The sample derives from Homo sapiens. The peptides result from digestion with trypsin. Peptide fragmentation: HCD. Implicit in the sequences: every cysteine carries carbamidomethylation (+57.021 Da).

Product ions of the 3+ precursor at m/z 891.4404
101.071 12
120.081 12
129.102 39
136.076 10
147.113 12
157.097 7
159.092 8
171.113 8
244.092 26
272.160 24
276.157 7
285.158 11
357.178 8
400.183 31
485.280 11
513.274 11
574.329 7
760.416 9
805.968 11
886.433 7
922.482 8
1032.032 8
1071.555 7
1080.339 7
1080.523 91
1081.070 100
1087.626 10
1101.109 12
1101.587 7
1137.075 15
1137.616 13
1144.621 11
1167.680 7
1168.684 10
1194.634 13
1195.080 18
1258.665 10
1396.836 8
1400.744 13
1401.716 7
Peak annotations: y1 +K = 147.113, y2 +E = 276.157, y5 +NAL = 574.329, y6 +W = 760.416, y18²⁺ = 1080.523, y19²⁺ +L = 1137.075, b2 +GV = 157.097, b3 +Q = 285.158, b4 +D = 400.183, b5 +L = 513.274, a2 = 129.102, internal SLA = 272.160, internal QDL = 357.178, imm. Q = 101.071, imm. Y = 136.076, imm. W = 159.092
Top candidate: GVQDLPGYYYRDDSLAVWNALEK
P(correct): 90%
Theoretical neutral mass: 2671.2918 Da; Mass error: +2.8 ppm; Source protein: Arachidonate 12-lipoxygenase, 12R-type (ALOX12B, O75342); Protein positions: 489-511; Organism: Homo sapiens; Neutral mass: 2671.299 Da